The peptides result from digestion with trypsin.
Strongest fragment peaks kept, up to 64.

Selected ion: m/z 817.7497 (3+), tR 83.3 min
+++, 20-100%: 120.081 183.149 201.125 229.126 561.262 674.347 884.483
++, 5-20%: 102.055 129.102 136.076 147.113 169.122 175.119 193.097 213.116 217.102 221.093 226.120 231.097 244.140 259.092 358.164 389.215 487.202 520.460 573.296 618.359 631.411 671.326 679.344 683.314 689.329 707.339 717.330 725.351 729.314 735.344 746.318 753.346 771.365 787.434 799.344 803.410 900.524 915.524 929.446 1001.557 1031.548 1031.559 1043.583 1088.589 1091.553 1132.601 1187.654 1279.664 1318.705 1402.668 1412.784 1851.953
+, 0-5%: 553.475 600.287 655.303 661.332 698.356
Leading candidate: DIEEISELDKFTFPIIGDVDR
Confidence: almost certain
PTMs: none
Theoretical neutral mass: 2450.2217 Da
Cleavages seen: 13 of 20
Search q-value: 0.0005
Observed mass: 2450.227 Da
Order not fixed by the main ion series: D1-E3, S6-L8, D9-K10, G17-D18, V19-D20
Peak annotations: immonium E at 102.055, immonium F at 120.081, y1 at 175.119, a2 at 201.125, int. EE-28 at 231.097, int. EE at 259.092, b3 at 358.164, y3 at 389.215, b4 at 487.202, y5 at 561.262, b5 at 600.287, y6 at 674.347, y7 at 787.434, y8 at 884.483, b8 at 929.446, y9 at 1031.548, y10 at 1132.601, y11 at 1279.664, b12-18 at 1402.668, y16 at 1851.953